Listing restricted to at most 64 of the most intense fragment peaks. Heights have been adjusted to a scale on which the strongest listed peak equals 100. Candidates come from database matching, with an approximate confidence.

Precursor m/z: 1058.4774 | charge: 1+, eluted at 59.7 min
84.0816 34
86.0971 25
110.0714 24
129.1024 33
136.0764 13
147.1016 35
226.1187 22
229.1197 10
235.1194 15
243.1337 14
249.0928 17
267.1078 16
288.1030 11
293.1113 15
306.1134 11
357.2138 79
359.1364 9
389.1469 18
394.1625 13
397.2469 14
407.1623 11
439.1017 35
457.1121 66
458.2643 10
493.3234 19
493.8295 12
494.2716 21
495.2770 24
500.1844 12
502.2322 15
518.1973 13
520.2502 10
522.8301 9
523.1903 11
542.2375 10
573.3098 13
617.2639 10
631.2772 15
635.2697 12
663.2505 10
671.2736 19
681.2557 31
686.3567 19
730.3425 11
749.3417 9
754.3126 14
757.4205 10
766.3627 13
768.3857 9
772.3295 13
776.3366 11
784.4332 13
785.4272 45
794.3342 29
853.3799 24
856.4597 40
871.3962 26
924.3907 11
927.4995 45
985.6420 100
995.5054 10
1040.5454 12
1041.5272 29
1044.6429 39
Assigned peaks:
  766.3627 y7
  293.1113 b2 +YE
  394.1625 b3 +T
  229.1197 y2-H2O
  523.1903 b4-H2O
  635.2697 b6-CH4SO
  681.2557 b6-H2O
  794.3342 b7-H2O
  86.0971 immonium L/I
  136.0764 immonium Y
Peptide call: YETM[Oxidation]GTIEV 90%
Mods: oxidation on M4
Theoretical neutral mass: 1057.4638 Da
Backbone bonds with an ion: 2 of 8
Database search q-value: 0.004
Protein's organism: Homo sapiens
Observed mass: 1057.470 Da

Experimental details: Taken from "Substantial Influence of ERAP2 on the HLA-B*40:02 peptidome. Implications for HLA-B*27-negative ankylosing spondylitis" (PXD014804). The sample was taken from Homo sapiens. Sample conditions: strain: HMy2.C1R transfected with HLA-B*40:02; material: B lymphoblastoid cells; extract: HLA class I-bound peptides (W6/32 immunoaffinity, acid elution). Was there a digestion step? No, the peptides were measured without protease treatment. The measurements used Q Exactive as the mass spectrometer and HCD for fragmentation.